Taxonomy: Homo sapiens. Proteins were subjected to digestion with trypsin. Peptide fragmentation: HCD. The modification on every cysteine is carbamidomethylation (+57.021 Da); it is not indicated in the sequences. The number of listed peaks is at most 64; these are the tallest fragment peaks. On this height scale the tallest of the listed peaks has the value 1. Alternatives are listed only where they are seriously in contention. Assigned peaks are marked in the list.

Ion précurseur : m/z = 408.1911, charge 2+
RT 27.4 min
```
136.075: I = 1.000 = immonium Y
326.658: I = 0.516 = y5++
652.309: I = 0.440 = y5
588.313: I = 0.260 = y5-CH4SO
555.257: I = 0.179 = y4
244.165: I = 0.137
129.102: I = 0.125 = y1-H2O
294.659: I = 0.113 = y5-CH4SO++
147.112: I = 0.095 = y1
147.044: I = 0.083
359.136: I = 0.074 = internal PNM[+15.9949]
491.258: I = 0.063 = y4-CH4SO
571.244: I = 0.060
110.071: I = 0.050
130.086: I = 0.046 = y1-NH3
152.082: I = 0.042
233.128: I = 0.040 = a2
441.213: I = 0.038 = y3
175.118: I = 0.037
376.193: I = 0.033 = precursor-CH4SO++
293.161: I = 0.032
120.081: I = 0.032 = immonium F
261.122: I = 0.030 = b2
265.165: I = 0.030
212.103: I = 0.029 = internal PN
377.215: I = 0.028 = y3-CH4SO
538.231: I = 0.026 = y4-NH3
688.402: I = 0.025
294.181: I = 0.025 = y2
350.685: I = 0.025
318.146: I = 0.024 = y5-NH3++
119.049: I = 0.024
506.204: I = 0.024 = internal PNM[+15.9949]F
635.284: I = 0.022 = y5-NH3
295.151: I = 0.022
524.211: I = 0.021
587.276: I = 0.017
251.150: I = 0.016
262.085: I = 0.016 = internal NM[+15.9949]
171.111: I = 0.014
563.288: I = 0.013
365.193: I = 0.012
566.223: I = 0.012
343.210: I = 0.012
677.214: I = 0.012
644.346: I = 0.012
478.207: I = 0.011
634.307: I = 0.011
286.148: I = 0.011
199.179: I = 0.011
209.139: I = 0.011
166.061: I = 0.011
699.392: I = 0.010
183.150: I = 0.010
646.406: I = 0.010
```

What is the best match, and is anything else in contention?
YPNM[+15.9949]FK - 0.99

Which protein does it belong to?
Adenosylhomocysteinase 3 (AHCYL2, Q96HN2), residues 322 to 327.

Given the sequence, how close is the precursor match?
The deviation from the calculated m/z of 408.1915 is -0.9 ppm.